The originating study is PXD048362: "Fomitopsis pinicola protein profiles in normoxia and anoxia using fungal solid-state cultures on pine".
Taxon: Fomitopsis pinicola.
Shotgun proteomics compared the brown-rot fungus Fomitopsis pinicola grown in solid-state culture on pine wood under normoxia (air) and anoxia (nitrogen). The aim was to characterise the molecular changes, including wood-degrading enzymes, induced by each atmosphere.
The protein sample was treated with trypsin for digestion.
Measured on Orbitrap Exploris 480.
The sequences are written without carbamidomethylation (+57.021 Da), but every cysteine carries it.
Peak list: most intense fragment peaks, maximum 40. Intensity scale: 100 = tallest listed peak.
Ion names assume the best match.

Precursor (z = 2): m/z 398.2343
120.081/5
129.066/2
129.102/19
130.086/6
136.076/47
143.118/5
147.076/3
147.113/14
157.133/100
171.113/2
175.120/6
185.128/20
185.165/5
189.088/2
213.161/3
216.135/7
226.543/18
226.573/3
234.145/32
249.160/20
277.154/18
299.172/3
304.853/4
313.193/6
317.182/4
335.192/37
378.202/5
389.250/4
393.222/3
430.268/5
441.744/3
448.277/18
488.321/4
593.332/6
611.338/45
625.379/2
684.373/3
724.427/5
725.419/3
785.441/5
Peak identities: y1+ at 147.113, y2+ at 234.145, y3+ at 335.192, y4+ at 448.277, y5+ at 611.338, y6+ at 724.427, b2+ at 185.128, y1-H2O+ at 129.102, y1-NH3+ at 130.086, y2-H2O+ at 216.135, y3-H2O+ at 317.182, y4-H2O+ at 430.268, y5-H2O+ at 593.332, a2+ at 157.133, internal-TS at 189.088, internal-LY-CO at 249.160, internal-LY at 277.154, internal-YLT at 378.202, Imm-Y at 136.076
Putative peptide: ALYLTSK (99%)
Precursor error: +0.3 ppm
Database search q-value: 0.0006
Protein match: GroES-like protein (DAEQUDRAFT_729357, A0A165NSC7)
Position in protein: 6-12
Measured neutral mass: 794.454 Da